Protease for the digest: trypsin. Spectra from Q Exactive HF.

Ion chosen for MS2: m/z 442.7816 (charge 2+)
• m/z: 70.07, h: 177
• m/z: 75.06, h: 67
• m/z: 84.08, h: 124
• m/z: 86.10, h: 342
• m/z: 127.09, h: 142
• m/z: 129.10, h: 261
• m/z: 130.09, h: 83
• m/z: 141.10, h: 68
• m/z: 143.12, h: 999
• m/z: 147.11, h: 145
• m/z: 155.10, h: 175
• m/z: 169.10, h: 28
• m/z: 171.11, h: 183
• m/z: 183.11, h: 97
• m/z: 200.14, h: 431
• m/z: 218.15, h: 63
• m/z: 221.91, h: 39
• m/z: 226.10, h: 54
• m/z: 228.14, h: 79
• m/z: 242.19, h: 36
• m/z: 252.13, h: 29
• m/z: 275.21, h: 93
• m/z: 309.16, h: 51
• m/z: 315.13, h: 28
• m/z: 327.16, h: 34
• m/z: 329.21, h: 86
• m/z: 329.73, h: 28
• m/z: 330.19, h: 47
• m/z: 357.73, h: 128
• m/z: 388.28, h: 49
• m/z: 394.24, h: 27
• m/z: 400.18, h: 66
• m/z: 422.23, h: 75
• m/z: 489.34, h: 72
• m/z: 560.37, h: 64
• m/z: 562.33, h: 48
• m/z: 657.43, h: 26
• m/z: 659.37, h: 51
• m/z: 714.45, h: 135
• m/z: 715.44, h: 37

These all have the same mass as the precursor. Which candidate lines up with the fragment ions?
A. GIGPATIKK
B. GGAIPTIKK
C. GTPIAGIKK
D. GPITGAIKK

The answer is A.

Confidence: 99%
Fragment matches: 143.12 is a2, 200.14 is a3, 86.10 is imm. L/I, 129.10 is y1-H2O, 171.11 is b2, 70.07 is imm. P, 147.11 is y1, 714.45 is y7, 357.73 is y7++, 84.08 is imm. K-NH3, 275.21 is y2, 329.21 is y6++, 130.09 is y1-NH3, 228.14 is b3, 489.34 is y4, 141.10 is PA-CO internal, 560.37 is y5, 242.19 is IK internal, 169.10 is PA internal, 657.43 is y6